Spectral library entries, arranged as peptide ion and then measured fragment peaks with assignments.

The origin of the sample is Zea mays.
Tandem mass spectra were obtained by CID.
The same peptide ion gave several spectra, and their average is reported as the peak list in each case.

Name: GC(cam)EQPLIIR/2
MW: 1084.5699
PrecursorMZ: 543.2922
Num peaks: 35
218.055 45 b2
256.088 26
288.198 52 y2
324.222 18 int PLI
347.097 72 b3
361.235 32
364.122 39
368.190 36
401.278 55 y3
467.256 75
475.154 33 b4
488.254 32
506.266 24 y8-NH3++
514.366 48 y4
525.764 37
580.337 32
594.388 27 y5-NH3
597.235 40
611.414 999 y5
632.302 125
657.326 56
717.342 42
722.445 114 y6-NH3
730.378 25
739.471 344 y6
744.305 32
761.340 180
798.372 19 b7
830.416 48
833.480 31
850.496 52 y7-H2O
851.490 95 y7-NH3
860.399 49
861.355 19
868.513 455 y7
Confidence in the match: very strong, 99%

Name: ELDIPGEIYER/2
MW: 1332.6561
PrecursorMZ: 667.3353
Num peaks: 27
197.124 29
201.121 21
225.118 31 b2-H2O
340.145 145 b3-H2O
358.155 224 b3
425.233 38
432.210 81 y7++
443.242 73 a4
467.219 29 y3
471.237 32 b4
580.301 40 y4
652.332 54
709.346 26 y5
717.366 56
766.362 111 y6
780.390 66
803.386 11
804.389 24
846.386 26 y7-NH3
863.413 999 y7
880.428 94
893.470 44
960.478 23
976.495 58 y8
993.511 68
1091.526 97 y9
1107.595 33
Confidence in the match: very strong, 99%

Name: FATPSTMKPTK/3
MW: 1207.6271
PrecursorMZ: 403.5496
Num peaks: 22
219.107 184 b2
345.206 389 y3
389.180 106
417.174 113 int PSTM
445.236 469 y8++
448.212 95 int STMK
473.300 174 y4
486.759 122 y9-H2O++
604.341 353 y5
611.263 64
619.335 66
643.334 81
661.358 369
699.345 60
705.383 509 y6
744.375 79
774.401 130 y7-H2O
775.406 138
792.416 999 y7
794.414 152
871.461 70 y8-H2O
889.472 457 y8
Confidence in the match: very strong, 99%